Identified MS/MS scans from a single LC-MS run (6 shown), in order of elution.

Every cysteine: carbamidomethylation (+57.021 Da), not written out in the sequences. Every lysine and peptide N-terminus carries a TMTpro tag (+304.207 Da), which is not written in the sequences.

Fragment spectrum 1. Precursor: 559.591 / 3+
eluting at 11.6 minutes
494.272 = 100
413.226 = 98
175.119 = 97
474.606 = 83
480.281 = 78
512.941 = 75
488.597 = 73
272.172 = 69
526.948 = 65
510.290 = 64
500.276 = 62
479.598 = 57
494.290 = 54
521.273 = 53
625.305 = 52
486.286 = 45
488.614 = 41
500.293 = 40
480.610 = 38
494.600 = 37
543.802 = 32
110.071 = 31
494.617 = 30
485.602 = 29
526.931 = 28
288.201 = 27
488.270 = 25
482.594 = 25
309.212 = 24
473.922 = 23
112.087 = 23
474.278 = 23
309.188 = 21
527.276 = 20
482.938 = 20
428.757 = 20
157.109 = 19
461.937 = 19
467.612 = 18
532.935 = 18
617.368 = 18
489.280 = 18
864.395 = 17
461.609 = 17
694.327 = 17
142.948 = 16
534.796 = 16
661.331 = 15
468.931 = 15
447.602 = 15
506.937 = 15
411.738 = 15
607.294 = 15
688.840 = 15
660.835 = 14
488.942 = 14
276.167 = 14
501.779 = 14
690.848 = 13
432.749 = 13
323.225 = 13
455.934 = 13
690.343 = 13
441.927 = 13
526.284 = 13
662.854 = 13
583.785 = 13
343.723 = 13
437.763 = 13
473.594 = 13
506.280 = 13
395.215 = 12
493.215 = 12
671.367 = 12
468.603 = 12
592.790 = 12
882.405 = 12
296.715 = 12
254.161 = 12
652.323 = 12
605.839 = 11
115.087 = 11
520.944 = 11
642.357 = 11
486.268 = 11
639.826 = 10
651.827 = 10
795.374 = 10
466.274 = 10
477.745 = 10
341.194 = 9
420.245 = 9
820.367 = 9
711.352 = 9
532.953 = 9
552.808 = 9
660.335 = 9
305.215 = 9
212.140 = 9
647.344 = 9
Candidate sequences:
1. RRS[Phospho]TS[Phospho]PDHTR (confident, 98%)
Ion assignments: 110.071 [immonium H]; 112.087 [immonium R-NH3]; 157.109 [y1-H2O+]; 175.119 [y1+]; 276.167 [y2+]; 305.215 [tag ion]; 309.212 [b2++]; 343.723 [b3-H3PO4++]; 395.215 [y3-H2O+]; 413.226 [y3+]; 477.745 [b5-H3PO4++]; 526.931 [precursor-H3PO4+++]; 583.785 [b7-H3PO4++]; 607.294 [y5-H2O+]; 625.305 [y5+]; 694.327 [y6-H3PO4+]; 795.374 [y7-H3PO4+]

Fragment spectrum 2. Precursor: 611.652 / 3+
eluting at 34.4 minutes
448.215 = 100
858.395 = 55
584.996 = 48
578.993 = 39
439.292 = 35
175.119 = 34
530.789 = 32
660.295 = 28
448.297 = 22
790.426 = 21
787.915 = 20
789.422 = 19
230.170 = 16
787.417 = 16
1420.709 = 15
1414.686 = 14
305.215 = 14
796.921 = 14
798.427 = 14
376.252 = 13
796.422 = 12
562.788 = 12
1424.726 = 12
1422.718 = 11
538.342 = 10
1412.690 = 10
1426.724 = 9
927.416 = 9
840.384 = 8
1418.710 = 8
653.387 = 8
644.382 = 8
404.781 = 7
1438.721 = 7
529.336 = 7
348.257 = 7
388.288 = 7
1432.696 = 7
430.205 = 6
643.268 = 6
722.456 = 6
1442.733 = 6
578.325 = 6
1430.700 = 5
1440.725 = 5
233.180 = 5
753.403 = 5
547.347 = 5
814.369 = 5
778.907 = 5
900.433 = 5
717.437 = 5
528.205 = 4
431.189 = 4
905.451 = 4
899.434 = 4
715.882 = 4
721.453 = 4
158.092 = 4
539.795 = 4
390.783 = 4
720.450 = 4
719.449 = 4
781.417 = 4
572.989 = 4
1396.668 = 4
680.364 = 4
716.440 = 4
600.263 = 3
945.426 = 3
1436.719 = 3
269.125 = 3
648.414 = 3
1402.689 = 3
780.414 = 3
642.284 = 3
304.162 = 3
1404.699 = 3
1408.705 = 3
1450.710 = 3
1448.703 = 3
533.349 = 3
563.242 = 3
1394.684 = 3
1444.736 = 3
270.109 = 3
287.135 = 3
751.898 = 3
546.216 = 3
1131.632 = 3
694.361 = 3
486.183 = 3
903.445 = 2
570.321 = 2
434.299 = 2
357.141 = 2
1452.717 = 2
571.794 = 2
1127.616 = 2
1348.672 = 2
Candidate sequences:
1. AKS[Phospho]PTPDGSER (confident, 98%)
Ion assignments: 158.092 [y1-NH3+]; 175.119 [y1+]; 270.109 [internal-PDG]; 287.135 [y2-NH3+]; 304.162 [y2+]; 305.215 [tag ion]; 348.257 [a1+]; 357.141 [internal-PDGS]; 376.252 [b1+]; 404.781 [b2++]; 430.205 [y4-H2O+]; 431.189 [y4-NH3+]; 439.292 [b3-H3PO4++]; 448.215 [y4+]; 486.183 [internal-PDGSE]; 538.342 [b5-H3PO4++]; 546.216 [y5-NH3+]; 563.242 [y5+]; 578.325 [b5-H2O++]; 578.993 [precursor-H3PO4+++]; 642.284 [y6-H2O+]; 643.268 [y6-NH3+]; 644.382 [b7-H3PO4++]; 660.295 [y6+]; 680.364 [y10-H3PO4++]; 840.384 [y8-H2O+]; 858.395 [y8+]; 927.416 [y9-H3PO4+]

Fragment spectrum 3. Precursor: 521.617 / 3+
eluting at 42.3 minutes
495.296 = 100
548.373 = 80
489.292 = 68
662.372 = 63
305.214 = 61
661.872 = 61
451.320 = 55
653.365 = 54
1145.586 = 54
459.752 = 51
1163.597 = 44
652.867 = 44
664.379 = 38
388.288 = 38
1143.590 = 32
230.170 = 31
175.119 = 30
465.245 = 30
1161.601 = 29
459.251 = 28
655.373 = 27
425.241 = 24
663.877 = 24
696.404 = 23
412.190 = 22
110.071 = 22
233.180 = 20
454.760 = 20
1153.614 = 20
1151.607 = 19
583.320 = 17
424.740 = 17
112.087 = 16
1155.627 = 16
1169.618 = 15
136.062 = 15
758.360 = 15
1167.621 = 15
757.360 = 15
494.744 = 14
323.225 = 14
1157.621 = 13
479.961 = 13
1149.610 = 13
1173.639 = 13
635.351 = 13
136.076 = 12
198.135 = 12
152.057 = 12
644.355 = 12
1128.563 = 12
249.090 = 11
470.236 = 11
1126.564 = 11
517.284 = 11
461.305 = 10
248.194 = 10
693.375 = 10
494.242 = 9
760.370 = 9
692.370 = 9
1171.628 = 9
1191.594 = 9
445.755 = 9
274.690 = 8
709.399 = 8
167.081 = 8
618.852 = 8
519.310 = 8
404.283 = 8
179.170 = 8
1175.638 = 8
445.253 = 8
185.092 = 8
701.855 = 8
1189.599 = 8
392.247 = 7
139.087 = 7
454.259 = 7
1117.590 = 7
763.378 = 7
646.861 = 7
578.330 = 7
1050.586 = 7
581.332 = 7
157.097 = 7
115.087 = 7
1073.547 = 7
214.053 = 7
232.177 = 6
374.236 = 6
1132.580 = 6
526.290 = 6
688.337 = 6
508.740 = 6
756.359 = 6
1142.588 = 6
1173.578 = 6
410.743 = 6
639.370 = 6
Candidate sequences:
1. CLGGRS[Phospho]PK (probable, 90%)
Ion assignments: 112.087 [immonium R-NH3]; 274.690 [y2++]; 305.214 [tag ion]; 424.740 [b5++]; 451.320 [y1+]; 459.251 [b6-H3PO4++]; 465.245 [b1+]; 548.373 [y2+]; 578.330 [b2+]; 635.351 [b3+]; 664.379 [a4+]; 692.370 [b4+]

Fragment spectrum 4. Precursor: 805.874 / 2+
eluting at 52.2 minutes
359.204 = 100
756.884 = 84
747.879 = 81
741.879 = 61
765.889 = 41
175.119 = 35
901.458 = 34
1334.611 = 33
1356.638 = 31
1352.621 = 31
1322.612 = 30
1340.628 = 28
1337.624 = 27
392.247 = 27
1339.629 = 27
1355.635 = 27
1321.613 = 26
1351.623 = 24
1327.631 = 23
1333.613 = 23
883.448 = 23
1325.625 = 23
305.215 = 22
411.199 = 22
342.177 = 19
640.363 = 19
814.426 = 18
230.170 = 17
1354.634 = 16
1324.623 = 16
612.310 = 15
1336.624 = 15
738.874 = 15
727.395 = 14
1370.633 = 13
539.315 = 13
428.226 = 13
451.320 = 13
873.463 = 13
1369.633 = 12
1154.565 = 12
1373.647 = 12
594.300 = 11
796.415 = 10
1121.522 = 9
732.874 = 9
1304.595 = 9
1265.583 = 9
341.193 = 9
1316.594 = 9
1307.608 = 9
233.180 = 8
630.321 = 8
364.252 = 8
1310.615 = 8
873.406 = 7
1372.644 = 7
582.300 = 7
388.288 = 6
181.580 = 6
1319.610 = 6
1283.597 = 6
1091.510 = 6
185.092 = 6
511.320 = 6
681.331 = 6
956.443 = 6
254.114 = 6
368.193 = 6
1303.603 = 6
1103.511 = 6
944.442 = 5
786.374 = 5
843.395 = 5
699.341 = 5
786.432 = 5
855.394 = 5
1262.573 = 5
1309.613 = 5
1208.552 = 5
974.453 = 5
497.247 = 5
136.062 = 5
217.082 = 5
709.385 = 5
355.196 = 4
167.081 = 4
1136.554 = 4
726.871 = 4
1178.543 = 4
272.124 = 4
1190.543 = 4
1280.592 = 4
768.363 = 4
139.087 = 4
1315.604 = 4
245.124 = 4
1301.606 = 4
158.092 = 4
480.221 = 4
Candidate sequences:
1. SFTSSSPSS[Phospho]PSR (probable, 95%)
Ion assignments: 158.092 [y1-NH3+]; 175.119 [y1+]; 245.124 [y2-NH3+]; 254.114 [internal-SSP-H2O]; 272.124 [internal-SSP]; 305.215 [tag ion]; 341.193 [y3-H2O+]; 342.177 [y3-NH3+]; 359.204 [y3+]; 364.252 [a1+]; 392.247 [b1+]; 428.226 [y4-H3PO4+]; 511.320 [a2+]; 539.315 [b2+]; 612.310 [y6-H3PO4+]; 640.363 [b3+]; 699.341 [y7-H3PO4+]; 709.385 [b4-H2O+]; 727.395 [b4+]; 756.884 [precursor-H3PO4++]; 786.374 [y8-H3PO4+]; 786.432 [a5+]; 796.415 [b5-H2O+]; 814.426 [b5+]; 873.406 [y9-H3PO4+]; 873.463 [a6+]; 883.448 [b6-H2O+]; 901.458 [b6+]; 974.453 [y10-H3PO4+]; 1121.522 [y11-H3PO4+]; 1154.565 [b9-H3PO4+]

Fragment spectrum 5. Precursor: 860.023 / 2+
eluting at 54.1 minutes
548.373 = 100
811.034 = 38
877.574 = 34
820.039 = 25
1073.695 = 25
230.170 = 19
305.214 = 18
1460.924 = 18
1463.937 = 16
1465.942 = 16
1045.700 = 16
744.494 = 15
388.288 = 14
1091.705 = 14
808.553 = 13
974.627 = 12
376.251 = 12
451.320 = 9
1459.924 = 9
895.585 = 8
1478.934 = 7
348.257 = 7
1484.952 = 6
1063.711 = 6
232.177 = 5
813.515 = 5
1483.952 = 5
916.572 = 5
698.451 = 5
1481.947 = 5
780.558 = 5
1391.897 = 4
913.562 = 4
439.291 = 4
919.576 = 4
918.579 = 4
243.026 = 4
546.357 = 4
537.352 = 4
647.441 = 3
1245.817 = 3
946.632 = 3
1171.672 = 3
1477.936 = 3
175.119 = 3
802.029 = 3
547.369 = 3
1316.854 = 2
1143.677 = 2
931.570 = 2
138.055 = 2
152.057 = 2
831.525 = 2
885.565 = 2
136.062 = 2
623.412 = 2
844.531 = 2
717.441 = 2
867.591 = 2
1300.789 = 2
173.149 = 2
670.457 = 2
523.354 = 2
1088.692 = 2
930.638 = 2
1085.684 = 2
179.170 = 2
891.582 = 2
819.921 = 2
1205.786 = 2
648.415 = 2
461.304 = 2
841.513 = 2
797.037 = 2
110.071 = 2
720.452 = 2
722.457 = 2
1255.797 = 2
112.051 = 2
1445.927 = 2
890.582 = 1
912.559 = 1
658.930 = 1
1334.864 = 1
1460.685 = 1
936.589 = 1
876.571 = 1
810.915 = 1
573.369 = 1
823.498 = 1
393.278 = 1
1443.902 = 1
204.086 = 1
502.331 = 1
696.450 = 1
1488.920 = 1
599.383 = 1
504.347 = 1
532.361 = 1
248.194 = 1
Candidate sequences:
1. AKS[Phospho]PVPK (confident, 99%)
Ion assignments: 305.214 [tag ion]; 348.257 [a1+]; 376.251 [b1+]; 451.320 [y1+]; 537.352 [b5-H3PO4++]; 548.373 [y2+]; 623.412 [y6-H3PO4++]; 647.441 [y3+]; 744.494 [y4+]; 780.558 [a2+]; 808.553 [b2+]; 811.034 [precursor-H3PO4++]; 813.515 [y5-H3PO4+]; 877.574 [b3-H3PO4+]; 974.627 [b4-H3PO4+]; 1073.695 [b5-H3PO4+]; 1143.677 [a5+]; 1171.672 [b5+]; 1245.817 [y6-H3PO4+]

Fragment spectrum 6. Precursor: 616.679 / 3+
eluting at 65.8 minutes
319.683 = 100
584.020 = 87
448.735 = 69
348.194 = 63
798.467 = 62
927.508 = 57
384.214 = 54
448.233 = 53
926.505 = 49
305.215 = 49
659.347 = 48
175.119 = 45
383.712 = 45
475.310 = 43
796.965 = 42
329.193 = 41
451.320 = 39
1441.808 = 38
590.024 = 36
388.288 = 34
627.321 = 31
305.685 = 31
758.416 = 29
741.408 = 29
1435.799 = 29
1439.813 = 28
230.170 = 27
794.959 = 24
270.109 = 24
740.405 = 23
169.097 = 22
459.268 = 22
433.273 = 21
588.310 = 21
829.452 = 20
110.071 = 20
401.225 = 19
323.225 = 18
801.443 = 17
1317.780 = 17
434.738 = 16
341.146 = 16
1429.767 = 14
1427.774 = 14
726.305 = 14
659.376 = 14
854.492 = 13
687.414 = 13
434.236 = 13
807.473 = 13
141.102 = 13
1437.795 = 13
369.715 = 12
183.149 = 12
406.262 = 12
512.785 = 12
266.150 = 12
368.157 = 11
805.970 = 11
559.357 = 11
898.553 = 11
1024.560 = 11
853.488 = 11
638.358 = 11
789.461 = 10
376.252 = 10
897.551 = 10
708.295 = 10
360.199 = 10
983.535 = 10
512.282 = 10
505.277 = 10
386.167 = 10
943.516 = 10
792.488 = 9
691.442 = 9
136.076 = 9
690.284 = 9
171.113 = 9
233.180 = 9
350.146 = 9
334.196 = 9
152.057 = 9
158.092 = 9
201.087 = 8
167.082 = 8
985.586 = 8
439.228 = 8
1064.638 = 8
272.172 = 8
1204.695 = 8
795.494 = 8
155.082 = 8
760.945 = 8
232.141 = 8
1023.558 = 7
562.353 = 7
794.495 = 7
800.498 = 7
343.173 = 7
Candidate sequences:
1. ADFVIIPAEGIENR (probable, 90%)
Ion assignments: 158.092 [y1-NH3+]; 175.119 [y1+]; 266.150 [y4++]; 305.215 [tag ion]; 376.252 [b1+]; 588.310 [y5+]

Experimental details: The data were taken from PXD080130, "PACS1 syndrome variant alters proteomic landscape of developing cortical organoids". The sample originates from Homo sapiens. Organoids were sonicated and digested with trypsin on S-Traps, then labelled in five TMTpro 16-plexes with a pooled reference channel. Peptides were split for high-pH reverse-phase fractionation (8 fractions) and Fe-NTA phosphopeptide enrichment (5 fractions), then analysed on an Orbitrap Fusion Lumos. Recorded for this sample: material: cortical organoids. Peptides were generated by digestion with trypsin. MS instrument: Orbitrap Fusion Lumos | fragmentation: HCD.